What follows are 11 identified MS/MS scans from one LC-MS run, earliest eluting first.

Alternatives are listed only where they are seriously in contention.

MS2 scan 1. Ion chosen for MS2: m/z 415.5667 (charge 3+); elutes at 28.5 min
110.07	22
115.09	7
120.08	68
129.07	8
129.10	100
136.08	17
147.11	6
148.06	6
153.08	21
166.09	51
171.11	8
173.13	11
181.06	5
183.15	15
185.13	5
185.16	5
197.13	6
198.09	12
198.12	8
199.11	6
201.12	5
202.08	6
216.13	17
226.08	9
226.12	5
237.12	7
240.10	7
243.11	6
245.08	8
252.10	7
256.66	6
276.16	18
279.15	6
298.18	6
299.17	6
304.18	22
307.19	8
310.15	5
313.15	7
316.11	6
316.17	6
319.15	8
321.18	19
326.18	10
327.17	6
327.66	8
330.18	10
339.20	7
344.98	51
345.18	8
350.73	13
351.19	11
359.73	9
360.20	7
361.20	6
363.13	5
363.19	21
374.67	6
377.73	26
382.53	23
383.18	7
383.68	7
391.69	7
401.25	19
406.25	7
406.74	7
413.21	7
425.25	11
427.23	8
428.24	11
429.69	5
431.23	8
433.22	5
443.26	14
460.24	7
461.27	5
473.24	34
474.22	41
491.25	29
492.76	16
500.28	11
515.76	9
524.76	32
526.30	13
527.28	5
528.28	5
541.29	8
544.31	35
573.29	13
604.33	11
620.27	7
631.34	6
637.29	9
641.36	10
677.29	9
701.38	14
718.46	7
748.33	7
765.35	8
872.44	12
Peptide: SNKITPIQSKE, 99%
Explained intensity: 26%
Explained peaks:
- 148.06: y_1+
- 202.08: b_2+
- 237.12: y_4-H2O++
- 276.16: y_2+
- 313.15: b_3-NH3+
- 321.18: b_6++
- 330.18: b_3+
- 339.20: PIQ internal
- 345.18: y_3-H2O+
- 351.19: y_6++
- 363.19: y_3+
- 425.25: b_4-H2O+
- 443.26: b_4+
- 473.24: y_4-H2O+
- 474.22: y_4-NH3+
- 491.25: y_4+
- 526.30: b_5-H2O+
- 527.28: b_5-NH3+
- 544.31: b_5+
- 604.33: y_5+
- 641.36: b_6+
- 701.38: y_6+

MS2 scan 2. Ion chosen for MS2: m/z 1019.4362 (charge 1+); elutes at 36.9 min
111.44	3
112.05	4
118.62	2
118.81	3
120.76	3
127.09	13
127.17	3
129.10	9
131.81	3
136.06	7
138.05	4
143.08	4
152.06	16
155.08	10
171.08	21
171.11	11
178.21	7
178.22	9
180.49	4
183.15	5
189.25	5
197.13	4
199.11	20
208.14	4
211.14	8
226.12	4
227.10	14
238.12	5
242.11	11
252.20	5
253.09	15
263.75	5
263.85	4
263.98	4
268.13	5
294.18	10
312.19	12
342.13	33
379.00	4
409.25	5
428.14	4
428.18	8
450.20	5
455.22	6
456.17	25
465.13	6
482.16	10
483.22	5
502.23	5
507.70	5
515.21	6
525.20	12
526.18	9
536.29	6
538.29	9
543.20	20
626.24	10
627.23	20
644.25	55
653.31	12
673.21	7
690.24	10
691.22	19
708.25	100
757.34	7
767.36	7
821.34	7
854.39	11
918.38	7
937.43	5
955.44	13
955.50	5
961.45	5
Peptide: TPLPEDNSM[Oxidation], 99%
Explained intensity: 55%
Explained peaks:
- 171.11: a_2+
- 199.11: b_2+
- 253.09: y_2+
- 312.19: b_3+
- 342.13: PED internal
- 409.25: b_4+
- 456.17: PEDN internal
- 465.13: y_4-NH3+
- 482.16: y_4+
- 538.29: b_5+
- 543.20: PEDNS internal
- 644.25: y_6-CH4SO+
- 653.31: b_6+
- 690.24: y_6-H2O+
- 691.22: y_6-NH3+
- 708.25: y_6+
- 757.34: y_7-CH4SO+
- 767.36: b_7+
- 821.34: y_7+
- 854.39: b_8+
- 918.38: y_8+
- 955.44: prec-CH4SO+

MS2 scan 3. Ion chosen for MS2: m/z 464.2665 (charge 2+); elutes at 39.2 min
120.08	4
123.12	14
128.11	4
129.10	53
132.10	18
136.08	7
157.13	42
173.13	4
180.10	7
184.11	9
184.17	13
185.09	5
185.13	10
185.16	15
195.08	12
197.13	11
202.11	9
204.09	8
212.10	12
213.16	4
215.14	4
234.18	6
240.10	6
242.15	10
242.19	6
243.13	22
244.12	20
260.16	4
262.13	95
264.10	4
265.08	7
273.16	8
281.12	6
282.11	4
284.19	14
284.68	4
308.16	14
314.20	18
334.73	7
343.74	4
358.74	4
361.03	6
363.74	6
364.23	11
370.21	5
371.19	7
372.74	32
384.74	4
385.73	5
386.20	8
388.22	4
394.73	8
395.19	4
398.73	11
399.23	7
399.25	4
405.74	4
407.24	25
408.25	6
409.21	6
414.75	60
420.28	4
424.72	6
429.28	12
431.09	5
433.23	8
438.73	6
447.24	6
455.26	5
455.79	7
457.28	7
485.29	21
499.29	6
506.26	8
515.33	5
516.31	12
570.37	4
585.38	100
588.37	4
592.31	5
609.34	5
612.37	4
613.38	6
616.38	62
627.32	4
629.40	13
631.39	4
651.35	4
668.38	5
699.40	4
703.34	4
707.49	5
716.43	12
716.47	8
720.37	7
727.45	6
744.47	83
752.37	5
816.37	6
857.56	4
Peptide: NPSLKQQL, 99%
Explained intensity: 18%
Explained peaks:
- 132.10: y_1+
- 184.11: a_2+
- 195.08: b_2-NH3+
- 212.10: b_2+
- 242.15: y_2-H2O+
- 243.13: y_2-NH3+
- 260.16: y_2+
- 281.12: b_3-H2O+
- 282.11: b_3-NH3+
- 370.21: y_3-H2O+
- 371.19: y_3-NH3+
- 388.22: y_3+
- 395.19: b_4-NH3+
- 398.73: y_7-NH3++
- 407.24: y_7++
- 455.26: prec-H2O++
- 499.29: y_4-NH3+
- 516.31: y_4+
- 612.37: y_5-NH3+
- 629.40: y_5+
- 651.35: b_6-NH3+
- 668.38: b_6+
- 699.40: y_6-NH3+
- 716.43: y_6+
Likely interfering peptide: ALKTRVQL, charge 2, m/z 464.80; its peaks: b_2+ 185.13, y_4+ 515.33, b_5+ 570.37, y_5+ 616.38, y_6+ 744.47, y_7+ 857.56

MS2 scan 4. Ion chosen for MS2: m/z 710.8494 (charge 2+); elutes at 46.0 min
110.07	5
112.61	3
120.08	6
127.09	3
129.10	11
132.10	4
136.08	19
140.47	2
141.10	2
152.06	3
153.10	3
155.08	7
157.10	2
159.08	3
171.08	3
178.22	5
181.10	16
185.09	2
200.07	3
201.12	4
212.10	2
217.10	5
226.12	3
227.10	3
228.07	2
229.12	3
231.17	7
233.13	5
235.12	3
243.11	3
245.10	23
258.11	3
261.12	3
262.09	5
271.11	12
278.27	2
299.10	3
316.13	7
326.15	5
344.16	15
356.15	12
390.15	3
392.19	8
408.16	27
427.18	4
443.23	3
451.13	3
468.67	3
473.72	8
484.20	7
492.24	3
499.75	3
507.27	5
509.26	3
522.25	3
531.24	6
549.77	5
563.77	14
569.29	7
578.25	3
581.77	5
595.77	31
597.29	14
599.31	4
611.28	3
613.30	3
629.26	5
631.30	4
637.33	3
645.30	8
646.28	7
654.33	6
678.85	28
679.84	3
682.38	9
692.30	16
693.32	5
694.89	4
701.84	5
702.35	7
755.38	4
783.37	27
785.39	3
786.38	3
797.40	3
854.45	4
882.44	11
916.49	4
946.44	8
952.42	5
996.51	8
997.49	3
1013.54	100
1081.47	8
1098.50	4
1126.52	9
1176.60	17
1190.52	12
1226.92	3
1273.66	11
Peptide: M[Oxidation]PYPGRTNQEVL, 99%
Explained intensity: 53%
Explained peaks:
- 127.09: PG-CO internal
- 132.10: y_1+
- 136.08: imm Y
- 155.08: PG internal
- 181.10: b_2-CH4SO+
- 201.12: EV-CO internal
- 217.10: a_2+
- 229.12: EV internal
- 231.17: y_2+
- 233.13: PY-CO internal
- 243.11: NQ internal
- 245.10: b_2+
- 258.11: QE internal
- 261.12: PY internal
- 344.16: b_3-CH4SO+
- 390.15: b_3-H2O+
- 408.16: b_3+
- 507.27: y_9++
- 531.24: b_9++
- 595.77: b_10++
- 637.33: y_11++
- 645.30: b_11++
- 654.33: PGRTNQ internal
- 678.85: prec-CH4SO++
- 701.84: prec-H2O++
- 702.35: prec-H2O++ isotope
- 755.38: b_7-CH4SO+
- 916.49: y_8+
- 996.51: y_9-NH3+
- 997.49: b_9-CH4SO+
- 1013.54: y_9+
- 1176.60: y_10+
- 1190.52: b_10+
- 1273.66: y_11+

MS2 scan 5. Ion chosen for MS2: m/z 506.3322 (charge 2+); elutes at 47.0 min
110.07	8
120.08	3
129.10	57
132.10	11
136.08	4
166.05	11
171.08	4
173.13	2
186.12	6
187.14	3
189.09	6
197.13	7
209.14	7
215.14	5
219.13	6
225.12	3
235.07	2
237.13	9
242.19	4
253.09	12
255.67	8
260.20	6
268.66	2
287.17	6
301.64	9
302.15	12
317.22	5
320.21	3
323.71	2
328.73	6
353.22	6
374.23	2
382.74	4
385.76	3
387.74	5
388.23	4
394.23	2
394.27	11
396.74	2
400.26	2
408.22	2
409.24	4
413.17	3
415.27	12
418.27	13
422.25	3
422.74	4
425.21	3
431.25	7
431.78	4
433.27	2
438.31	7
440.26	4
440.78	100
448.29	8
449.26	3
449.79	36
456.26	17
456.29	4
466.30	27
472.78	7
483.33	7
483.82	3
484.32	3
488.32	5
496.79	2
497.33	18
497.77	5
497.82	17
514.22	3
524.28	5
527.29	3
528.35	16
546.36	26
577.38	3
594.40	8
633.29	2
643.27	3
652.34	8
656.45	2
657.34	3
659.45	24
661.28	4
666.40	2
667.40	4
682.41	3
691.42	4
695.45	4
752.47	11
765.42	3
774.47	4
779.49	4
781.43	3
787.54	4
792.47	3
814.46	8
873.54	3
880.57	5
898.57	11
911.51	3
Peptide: [Gln->pyro-Glu]-QLKLKTGKL, 99%
Explained intensity: 47%
Explained peaks:
- 132.10: y_1+
- 186.12: GK internal
- 197.13: a_2+
- 225.12: b_2+
- 242.19: y_2-H2O+
- 260.20: y_2+
- 287.17: KTG internal
- 317.22: y_3+
- 353.22: b_3+
- 385.76: y_7-NH3++
- 394.27: y_7++
- 400.26: y_4-H2O+
- 415.27: KTGK internal
- 418.27: y_4+
- 431.78: b_8-H2O++
- 438.31: a_4+
- 440.78: b_8++
- 448.29: b_4-H2O+
- 466.30: b_4+
- 497.33: prec-H2O++
- 497.82: prec-NH3++
- 528.35: y_5-H2O+
- 546.36: y_5+
- 594.40: b_5+
- 659.45: y_6+
- 695.45: b_6+
- 752.47: b_7+
- 787.54: y_7+
- 880.57: b_8+
Likely interfering peptide: HVKVLNTSL, charge 2, m/z 505.80; its peaks: y_2+ 219.13, b_2+ 237.13, b_5+ 577.38, b_6+ 691.42, y_7+ 774.47, b_7+ 792.47, y_8+ 873.54

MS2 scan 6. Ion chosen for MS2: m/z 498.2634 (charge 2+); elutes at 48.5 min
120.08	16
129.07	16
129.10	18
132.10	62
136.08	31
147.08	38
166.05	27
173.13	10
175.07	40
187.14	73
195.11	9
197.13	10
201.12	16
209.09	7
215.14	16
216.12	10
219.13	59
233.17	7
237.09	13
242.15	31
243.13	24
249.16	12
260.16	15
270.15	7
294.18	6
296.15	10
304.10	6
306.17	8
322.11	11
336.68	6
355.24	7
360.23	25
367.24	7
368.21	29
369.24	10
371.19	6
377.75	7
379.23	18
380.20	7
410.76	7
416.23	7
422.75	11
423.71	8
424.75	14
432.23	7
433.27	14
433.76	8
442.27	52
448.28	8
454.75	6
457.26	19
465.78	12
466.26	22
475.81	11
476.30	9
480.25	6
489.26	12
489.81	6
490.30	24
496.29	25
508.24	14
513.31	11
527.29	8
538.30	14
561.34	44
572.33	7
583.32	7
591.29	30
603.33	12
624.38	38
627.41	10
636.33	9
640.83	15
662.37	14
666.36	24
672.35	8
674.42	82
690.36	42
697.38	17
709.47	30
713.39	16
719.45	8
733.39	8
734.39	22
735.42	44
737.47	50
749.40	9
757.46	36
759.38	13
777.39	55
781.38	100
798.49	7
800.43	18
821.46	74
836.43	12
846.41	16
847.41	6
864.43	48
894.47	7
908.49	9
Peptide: SSM[Oxidation]LRVSSL, 99%
Explained intensity: 43%
Explained peaks:
- 132.10: y_1+
- 147.08: a_2+
- 175.07: b_2+
- 201.12: y_2-H2O+
- 219.13: y_2+
- 296.15: b_5++
- 304.10: b_3-H2O+
- 306.17: y_3+
- 322.11: b_3+
- 336.68: b_6-H2O++
- 380.20: b_7-H2O++
- 422.75: y_8-CH4SO++
- 423.71: b_8-H2O++
- 454.75: y_8++
- 466.26: prec-CH4SO++
- 489.26: prec-H2O++
- 527.29: b_5-CH4SO+
- 561.34: y_5+
- 591.29: b_5+
- 662.37: a_6+
- 672.35: b_6-H2O+
- 674.42: y_6+
- 690.36: b_6+
- 713.39: b_7-CH4SO+
- 749.40: a_7+
- 757.46: y_7-CH4SO+
- 759.38: b_7-H2O+
- 777.39: b_7+
- 800.43: b_8-CH4SO+
- 821.46: y_7+
- 836.43: a_8+
- 846.41: b_8-H2O+
- 847.41: b_8-NH3+
- 864.43: b_8+
- 908.49: y_8+
Likely interfering peptide: RPLEKIQL, charge 2, m/z 498.81; its peaks: y_2+ 260.16, b_3+ 367.24, b_4+ 496.29, b_5+ 624.38, b_6+ 737.47

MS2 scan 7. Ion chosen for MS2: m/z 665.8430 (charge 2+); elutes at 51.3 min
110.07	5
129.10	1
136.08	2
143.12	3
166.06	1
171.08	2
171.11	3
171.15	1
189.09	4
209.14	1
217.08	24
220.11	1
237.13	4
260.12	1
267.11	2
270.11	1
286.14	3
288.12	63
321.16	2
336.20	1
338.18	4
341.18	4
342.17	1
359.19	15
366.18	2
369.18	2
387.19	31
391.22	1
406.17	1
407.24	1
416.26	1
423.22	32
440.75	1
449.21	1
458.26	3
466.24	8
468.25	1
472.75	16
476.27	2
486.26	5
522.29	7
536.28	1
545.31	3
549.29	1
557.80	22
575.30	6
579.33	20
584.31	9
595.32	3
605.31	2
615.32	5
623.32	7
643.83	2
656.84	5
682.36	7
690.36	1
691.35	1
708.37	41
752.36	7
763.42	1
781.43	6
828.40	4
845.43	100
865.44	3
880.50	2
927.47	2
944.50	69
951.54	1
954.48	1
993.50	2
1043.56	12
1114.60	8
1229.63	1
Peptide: TDAVVHEIQRY, 99%
Explained intensity: 91%
Explained peaks:
- 110.07: imm H
- 136.08: imm Y
- 143.12: AV-CO internal
- 171.11: AV internal
- 189.09: a_2+
- 209.14: VH-CO internal
- 217.08: b_2+
- 237.13: VH internal
- 260.12: a_3+
- 267.11: HE internal
- 270.11: b_3-H2O+
- 286.14: DAV internal
- 288.12: b_3+
- 321.16: y_2-NH3+
- 336.20: VVH internal
- 338.18: y_2+
- 359.19: a_4+
- 366.18: VHE internal
- 369.18: b_4-H2O+
- 387.19: b_4+
- 407.24: AVVH internal
- 423.22: y_6++
- 449.21: y_3-NH3+
- 458.26: a_5+
- 466.24: y_3+
- 468.25: b_5-H2O+
- 472.75: y_7++
- 486.26: b_5+
- 522.29: y_8++
- 549.29: y_9-NH3++
- 557.80: y_9++
- 575.30: b_10++
- 579.33: y_4+
- 595.32: a_6+
- 605.31: b_6-H2O+
- 615.32: y_10++
- 623.32: b_6+
- 656.84: prec-H2O++
- 690.36: y_5-H2O+
- 708.37: y_5+
- 752.36: b_7+
- 828.40: y_6-NH3+
- 845.43: y_6+
- 865.44: b_8+
- 927.47: y_7-NH3+
- 944.50: y_7+
- 993.50: b_9+
- 1043.56: y_8+
- 1114.60: y_9+
- 1229.63: y_10+

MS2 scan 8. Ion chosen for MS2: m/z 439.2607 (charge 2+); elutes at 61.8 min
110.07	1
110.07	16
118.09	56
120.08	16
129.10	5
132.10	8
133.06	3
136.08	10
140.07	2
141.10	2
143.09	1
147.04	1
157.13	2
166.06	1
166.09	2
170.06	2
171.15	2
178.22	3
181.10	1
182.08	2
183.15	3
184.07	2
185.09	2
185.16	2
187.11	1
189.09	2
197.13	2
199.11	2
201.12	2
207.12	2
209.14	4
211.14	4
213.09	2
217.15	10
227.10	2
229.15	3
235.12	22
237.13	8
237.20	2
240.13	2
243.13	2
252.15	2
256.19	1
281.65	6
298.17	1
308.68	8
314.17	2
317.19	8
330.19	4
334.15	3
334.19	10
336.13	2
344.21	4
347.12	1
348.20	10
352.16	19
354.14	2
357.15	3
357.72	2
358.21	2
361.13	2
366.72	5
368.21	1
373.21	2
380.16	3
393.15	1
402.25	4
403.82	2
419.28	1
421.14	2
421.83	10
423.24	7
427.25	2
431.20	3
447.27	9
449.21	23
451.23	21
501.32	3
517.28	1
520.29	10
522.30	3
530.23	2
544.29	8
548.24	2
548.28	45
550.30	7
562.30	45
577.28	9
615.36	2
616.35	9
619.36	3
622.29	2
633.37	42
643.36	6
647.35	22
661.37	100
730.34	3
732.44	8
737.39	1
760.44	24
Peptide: IPHVDVVV, 95%
Explained intensity: 70%
Explained peaks:
- 110.07: imm H
- 118.09: y_1+
- 183.15: a_2+
- 207.12: PH-CO internal
- 209.14: HV-CO internal
- 211.14: b_2+
- 217.15: y_2+
- 235.12: PH internal
- 237.13: HV internal
- 281.65: b_5++
- 314.17: VDV internal
- 330.19: b_3-H2O+
- 334.19: PHV internal
- 348.20: b_3+
- 352.16: HVD internal
- 419.28: a_4+
- 447.27: b_4+
- 449.21: PHVD internal
- 451.23: HVDV internal
- 544.29: b_5-H2O+
- 548.28: PHVDV internal
- 562.30: b_5+
- 633.37: a_6+
- 643.36: b_6-H2O+
- 647.35: PHVDVV internal
- 661.37: b_6+
- 732.44: a_7+
- 760.44: b_7+

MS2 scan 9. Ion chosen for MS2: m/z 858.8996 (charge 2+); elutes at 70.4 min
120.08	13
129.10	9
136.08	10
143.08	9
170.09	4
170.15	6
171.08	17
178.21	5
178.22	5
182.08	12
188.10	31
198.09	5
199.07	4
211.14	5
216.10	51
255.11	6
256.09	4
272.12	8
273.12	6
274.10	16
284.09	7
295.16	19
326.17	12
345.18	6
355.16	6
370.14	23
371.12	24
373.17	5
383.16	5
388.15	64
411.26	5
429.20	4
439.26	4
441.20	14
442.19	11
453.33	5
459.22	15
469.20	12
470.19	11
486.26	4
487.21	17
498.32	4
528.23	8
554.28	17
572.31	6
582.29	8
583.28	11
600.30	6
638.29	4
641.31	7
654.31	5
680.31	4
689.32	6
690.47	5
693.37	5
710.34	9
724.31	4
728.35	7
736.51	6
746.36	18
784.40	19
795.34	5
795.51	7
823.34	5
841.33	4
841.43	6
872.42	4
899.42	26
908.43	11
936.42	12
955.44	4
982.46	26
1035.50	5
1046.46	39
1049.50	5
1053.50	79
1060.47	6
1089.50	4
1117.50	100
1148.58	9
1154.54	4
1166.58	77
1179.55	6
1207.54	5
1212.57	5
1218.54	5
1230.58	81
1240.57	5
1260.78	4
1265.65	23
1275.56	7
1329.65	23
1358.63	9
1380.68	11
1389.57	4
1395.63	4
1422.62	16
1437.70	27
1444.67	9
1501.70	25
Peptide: NTGDVLAM[Oxidation]DREGFLY, 99%
Explained intensity: 74%
Explained peaks:
- 120.08: imm F
- 136.08: imm Y
- 182.08: y_1+
- 188.10: a_2+
- 198.09: b_2-H2O+
- 199.07: b_2-NH3+
- 216.10: b_2+
- 255.11: b_3-H2O+
- 256.09: b_3-NH3+
- 272.12: GDV internal
- 273.12: b_3+
- 274.10: TGD internal
- 295.16: y_2+
- 370.14: b_4-H2O+
- 371.12: b_4-NH3+
- 373.17: TGDV internal
- 388.15: b_4+
- 459.22: a_5+
- 469.20: b_5-H2O+
- 470.19: b_5-NH3+
- 487.21: b_5+
- 572.31: a_6+
- 582.29: b_6-H2O+
- 583.28: b_6-NH3+
- 600.30: b_6+
- 638.29: b_12++
- 654.31: b_7-NH3+
- 784.40: y_6+
- 899.42: y_7+
- 982.46: y_8-CH4SO+
- 1046.46: y_8+
- 1053.50: y_9-CH4SO+
- 1089.50: b_10+
- 1117.50: y_9+
- 1154.54: b_11-CH4SO+
- 1166.58: y_10-CH4SO+
- 1212.57: y_10-H2O+
- 1218.54: b_11+
- 1230.58: y_10+
- 1265.65: y_11-CH4SO+
- 1275.56: b_12+
- 1329.65: y_11+
- 1358.63: b_13-CH4SO+
- 1380.68: y_12-CH4SO+
- 1422.62: b_13+
- 1437.70: y_13-CH4SO+
- 1444.67: y_12+
- 1501.70: y_13+

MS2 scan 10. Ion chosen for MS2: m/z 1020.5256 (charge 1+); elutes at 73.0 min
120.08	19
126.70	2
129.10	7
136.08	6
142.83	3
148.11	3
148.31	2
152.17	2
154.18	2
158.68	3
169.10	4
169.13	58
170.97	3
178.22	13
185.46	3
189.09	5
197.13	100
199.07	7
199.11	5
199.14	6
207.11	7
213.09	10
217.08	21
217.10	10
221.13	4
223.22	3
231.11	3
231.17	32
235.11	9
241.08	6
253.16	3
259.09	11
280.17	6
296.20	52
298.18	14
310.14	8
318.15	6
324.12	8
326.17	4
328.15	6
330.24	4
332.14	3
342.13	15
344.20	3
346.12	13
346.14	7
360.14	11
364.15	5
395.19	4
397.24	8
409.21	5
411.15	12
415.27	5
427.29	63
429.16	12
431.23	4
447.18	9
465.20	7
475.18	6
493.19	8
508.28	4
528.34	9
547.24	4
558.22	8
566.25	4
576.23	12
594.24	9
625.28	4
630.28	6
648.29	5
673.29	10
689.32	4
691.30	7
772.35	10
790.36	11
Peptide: FSEETPVVL, 99%
Explained intensity: 46%
Explained peaks:
- 120.08: imm F
- 207.11: a_2+
- 231.17: y_2+
- 235.11: b_2+
- 280.17: TPV-H2O internal
- 296.20: PVV internal
- 298.18: TPV internal
- 310.14: ETP-H2O internal
- 328.15: ETP internal
- 330.24: y_3+
- 342.13: EET-H2O internal
- 346.12: SEE internal
- 360.14: EET internal
- 364.15: b_3+
- 397.24: TPVV internal
- 427.29: y_4+
- 465.20: a_4+
- 475.18: b_4-H2O+
- 493.19: b_4+
- 528.34: y_5+
- 566.25: a_5+
- 576.23: b_5-H2O+
- 594.24: b_5+
- 673.29: b_6-H2O+
- 691.30: b_6+
- 772.35: b_7-H2O+
- 790.36: b_7+

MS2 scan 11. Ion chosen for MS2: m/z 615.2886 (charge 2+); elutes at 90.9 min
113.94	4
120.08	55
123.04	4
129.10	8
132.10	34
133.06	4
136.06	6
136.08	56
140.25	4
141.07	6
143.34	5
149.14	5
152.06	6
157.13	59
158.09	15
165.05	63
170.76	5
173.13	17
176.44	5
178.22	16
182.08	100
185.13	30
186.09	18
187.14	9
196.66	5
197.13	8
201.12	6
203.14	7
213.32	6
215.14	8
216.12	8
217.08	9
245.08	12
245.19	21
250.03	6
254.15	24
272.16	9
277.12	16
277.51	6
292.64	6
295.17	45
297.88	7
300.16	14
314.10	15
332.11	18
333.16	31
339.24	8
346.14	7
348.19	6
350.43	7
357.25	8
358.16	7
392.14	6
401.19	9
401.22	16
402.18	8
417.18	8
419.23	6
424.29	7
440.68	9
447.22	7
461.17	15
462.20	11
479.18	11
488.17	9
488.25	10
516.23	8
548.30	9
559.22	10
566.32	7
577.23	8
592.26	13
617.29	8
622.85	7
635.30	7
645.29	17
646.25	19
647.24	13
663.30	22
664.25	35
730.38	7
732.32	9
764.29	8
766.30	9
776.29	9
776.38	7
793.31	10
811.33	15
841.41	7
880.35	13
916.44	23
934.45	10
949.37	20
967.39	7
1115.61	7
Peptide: NAFEDSFSSIL, 99%
Explained intensity: 29%
Explained peaks:
- 120.08: imm F
- 132.10: y_1+
- 158.09: a_2+
- 186.09: b_2+
- 245.19: y_2+
- 314.10: EDS-H2O internal
- 332.11: EDS internal
- 333.16: b_3+
- 392.14: FED internal
- 462.20: b_4+
- 479.18: FEDS internal
- 548.30: y_5-H2O+
- 559.22: b_5-H2O+
- 566.32: y_5+
- 577.23: b_5+
- 646.25: b_6-H2O+
- 647.24: b_6-NH3+
- 664.25: b_6+
- 793.31: b_7-H2O+
- 811.33: b_7+
- 880.35: b_8-H2O+
- 967.39: b_9-H2O+

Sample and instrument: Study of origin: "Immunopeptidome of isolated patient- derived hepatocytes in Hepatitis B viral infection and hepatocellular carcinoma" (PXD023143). Source organism: Homo sapiens. The study maps HLA class I peptides presented by primary hepatocytes isolated from liver tissue of patients with HBV infection and/or hepatocellular carcinoma, to find HBV-derived and tumour-associated antigen peptides for immunotherapy. Hepatocytes from tumour-free and tumour tissues were isolated without perfusion, HLA-I complexes were immunoprecipitated, and the eluted peptides were identified by LC-MS/MS. Sample conditions: extract: HLA-I bound peptides (immunoprecipitation). Note that the peptides were measured with no protease digestion. For these measurements the instrument was Orbitrap Fusion Lumos and fragmentation was done by HCD.